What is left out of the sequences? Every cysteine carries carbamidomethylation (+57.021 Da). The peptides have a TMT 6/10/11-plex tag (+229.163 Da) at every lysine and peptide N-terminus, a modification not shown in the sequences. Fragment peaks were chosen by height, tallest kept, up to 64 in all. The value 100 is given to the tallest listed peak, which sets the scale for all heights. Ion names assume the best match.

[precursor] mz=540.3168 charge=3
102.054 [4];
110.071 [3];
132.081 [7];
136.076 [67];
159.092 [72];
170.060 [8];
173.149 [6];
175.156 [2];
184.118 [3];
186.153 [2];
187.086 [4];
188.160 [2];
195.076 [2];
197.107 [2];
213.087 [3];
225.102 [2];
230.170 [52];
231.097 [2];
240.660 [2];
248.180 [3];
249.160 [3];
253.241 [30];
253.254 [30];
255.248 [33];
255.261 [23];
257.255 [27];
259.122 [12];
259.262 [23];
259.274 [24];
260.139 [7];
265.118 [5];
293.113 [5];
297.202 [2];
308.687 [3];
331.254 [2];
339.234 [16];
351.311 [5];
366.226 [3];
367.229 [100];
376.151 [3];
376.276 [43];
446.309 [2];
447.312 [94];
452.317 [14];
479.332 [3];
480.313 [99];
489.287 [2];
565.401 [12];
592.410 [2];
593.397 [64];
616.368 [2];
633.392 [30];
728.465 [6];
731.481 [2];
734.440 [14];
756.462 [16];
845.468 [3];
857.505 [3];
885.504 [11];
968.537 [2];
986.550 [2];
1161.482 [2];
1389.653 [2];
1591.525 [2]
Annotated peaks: Imm-E at 102.054 | Imm-H at 110.071 | Imm-Y at 136.076 | Imm-W at 159.092 | b_1++ at 184.118 | int ET-H2O at 213.087 | tag ion at 230.170 | int ET at 231.097 | b_2++ at 240.660 | int YE-CO at 265.118 | int YE at 293.113 | b_3++ at 297.202 | y_3-NH3++ at 308.687 | a_1 at 339.234 | b_1 at 367.229 | y_1 at 376.276 | y_2 at 447.312 | a_2 at 452.317 | b_2 at 480.313 | a_3 at 565.401 | b_3 at 593.397 | y_3-NH3 at 616.368 | y_3 at 633.392 | a_4 at 728.465 | y_4 at 734.440 | b_4 at 756.462 | y_5-H2O at 845.468 | a_5 at 857.505 | b_5 at 885.504 | b_6-H2O at 968.537 | b_6 at 986.550
Candidate: HLLYETWAK, 0.99
PTMs: only the fixed ones; Molecular formula: C72[13C]8H121N15[15N]2O18; Error: +0.1 ppm; Intensity explained: 73%

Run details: Sample: Mytilus galloprovincialis. Experimental condition: material: oocytes; multiplexed conditions: seawater control, DMSO 1.5 M, ethylene glycol 1.5 M, each cryoprotectant with flash freezing or monitored slow freezing; fraction: 7. Protease: trypsin. Tandem mass spectra were obtained on LTQ Orbitrap Elite.